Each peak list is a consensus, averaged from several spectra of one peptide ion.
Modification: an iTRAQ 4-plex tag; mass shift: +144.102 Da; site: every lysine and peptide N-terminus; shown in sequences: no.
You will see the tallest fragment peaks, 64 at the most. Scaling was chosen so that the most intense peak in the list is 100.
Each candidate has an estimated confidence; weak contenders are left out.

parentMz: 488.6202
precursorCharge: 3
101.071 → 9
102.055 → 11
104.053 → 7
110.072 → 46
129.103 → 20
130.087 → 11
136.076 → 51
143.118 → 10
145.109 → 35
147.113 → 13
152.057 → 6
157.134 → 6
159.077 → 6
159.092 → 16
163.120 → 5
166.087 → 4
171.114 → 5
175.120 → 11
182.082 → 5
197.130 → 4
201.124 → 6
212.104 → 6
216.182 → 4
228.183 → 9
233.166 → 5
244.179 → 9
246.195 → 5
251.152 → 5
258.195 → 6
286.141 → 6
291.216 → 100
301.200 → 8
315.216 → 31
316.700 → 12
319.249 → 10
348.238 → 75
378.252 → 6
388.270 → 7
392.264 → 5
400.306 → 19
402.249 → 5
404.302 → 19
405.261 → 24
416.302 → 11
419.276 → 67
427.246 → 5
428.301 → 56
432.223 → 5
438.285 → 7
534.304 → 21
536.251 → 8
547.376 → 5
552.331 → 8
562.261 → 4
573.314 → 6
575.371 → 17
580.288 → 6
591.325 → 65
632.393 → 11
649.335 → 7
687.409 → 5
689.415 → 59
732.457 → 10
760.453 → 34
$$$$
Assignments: 291.22 y1 +K, 348.24 y2 +G, 419.28 y3 +A, 534.30 y4 +D, 591.33 y5 +G, 244.18 b1 +V, 315.22 b2 +A, 428.30 b3 +I, 575.37 b4 +F, 632.39 b5 +G, 689.42 b6 +G, 760.45 b7 +A, 402.25 y3-NH3, 573.31 y5-H2O, 216.18 a1, 400.31 a3, 547.38 a4, 732.46 a7, 143.12 internal-IG-CO, 171.11 internal-IG, 286.14 internal-IGD, 145.11 intact tag
Candidate sequences:
#1 VAIFGGAIGDAGK (confidence 0.99)
Modified residues: only the fixed ones
Chemical formula: C61[13C]6H110N16[15N]2O18
Intensity explained: 60%
Cleavages seen: 12 of 12

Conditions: Taxon: Plasmodium falciparum. Fragmentation technique: HCD.